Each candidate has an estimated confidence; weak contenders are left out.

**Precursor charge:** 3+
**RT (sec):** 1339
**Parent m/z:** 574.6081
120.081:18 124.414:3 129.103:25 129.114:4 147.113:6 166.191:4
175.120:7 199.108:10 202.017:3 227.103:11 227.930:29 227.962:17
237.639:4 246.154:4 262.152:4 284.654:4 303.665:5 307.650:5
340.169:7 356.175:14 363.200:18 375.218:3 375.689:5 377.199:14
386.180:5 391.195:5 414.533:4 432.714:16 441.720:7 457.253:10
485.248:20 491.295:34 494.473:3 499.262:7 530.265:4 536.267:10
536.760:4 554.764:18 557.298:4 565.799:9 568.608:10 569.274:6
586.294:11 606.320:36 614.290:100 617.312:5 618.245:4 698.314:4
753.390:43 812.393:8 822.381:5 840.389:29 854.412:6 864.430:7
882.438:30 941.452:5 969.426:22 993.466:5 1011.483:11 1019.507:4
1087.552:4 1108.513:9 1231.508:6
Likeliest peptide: DGRGVEPEEFDKTSR
Est. probability: 0.99
Chemical formula: C71H112N22O28 | Calculated monoisotopic mass: 1720.8016 Da | Matched intensity: 74% | Bond coverage: 12 of 14 | Order taken from the database: G2-G4
Assigned peaks: y1 (175.120), y2 (262.152), y3 (363.200), y4 (491.295), y4^2 (246.154), y5 (606.320), y5^2 (303.665), y6 (753.390), y6^2 (377.199), y7 (882.438), y7^2 (441.720), y8 (1011.483), y9^2 (554.764), y14^3 (536.267), b4 (386.180), b5 (485.248), b6 (614.290), b6^2 (307.650), b7^2 (356.175), b8 (840.389), b9 (969.426), y4-NH3^2 (237.639), y7-H2O (864.430), y7-H2O^2 (432.714), y8-H2O (993.466), b8-H2O (822.381), a5 (457.253), a6 (586.294), a8 (812.393), p-H2O^3 (568.608), internal EP-CO (199.108), internal EP (227.103), internal PEEFD (618.245), imm. F (120.081), imm. R (129.114)

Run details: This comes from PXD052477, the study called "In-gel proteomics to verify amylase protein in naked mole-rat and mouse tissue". Organisms in this study: Mus musculus and Heterocephalus glaber. The sample: extract: in-gel tryptic digest. Cleaved with trypsin. Spectra were recorded on Orbitrap Exploris 480 using HCD fragmentation.